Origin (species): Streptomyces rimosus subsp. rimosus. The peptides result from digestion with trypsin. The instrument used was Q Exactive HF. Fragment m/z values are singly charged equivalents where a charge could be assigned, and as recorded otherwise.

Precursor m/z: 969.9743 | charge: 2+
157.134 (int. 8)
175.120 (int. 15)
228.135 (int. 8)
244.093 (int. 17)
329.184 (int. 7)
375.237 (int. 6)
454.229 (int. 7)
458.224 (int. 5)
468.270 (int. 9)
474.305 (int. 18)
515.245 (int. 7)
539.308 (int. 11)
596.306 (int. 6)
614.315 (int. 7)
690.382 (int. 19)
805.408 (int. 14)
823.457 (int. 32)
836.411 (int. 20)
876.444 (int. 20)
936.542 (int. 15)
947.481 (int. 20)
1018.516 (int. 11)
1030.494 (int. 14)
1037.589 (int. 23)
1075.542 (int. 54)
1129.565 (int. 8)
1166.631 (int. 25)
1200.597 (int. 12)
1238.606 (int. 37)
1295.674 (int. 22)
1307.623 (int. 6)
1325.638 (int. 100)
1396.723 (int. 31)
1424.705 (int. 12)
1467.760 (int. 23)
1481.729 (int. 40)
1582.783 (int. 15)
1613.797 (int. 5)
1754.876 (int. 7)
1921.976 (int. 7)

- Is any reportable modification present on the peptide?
  None to report.

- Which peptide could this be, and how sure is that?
  AGDLTGVSYGAAADTDVSLR (prob. 99%)

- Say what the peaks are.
  175.120: y1, 244.093: b3, 375.237: y3, 458.224: b5, 474.305: y4, 515.245: b6, 596.306: b7-18, 614.315: b7, 690.382: y6, 805.408: y7, 876.444: y8, 947.481: y9, 1018.516: y10, 1075.542: y11, 1238.606: y12, 1307.623: y13-18, 1325.638: y13, 1424.705: y14, 1481.729: y15, 1582.783: y16

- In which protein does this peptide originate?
  Alanine--tRNA ligase (alaS2, A0ABY3ZA84), residues 260 to 279.

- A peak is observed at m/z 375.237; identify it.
  The signal at m/z 375.237 corresponds to y3, namely the last 3 residues (SLR), charge 1+.

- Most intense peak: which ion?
  m/z 1325.638 represents y13, namely the last 13 residues (SYGAAADTDVSLR), charge 1+.

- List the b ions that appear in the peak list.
  b3, b5, b6 and b7.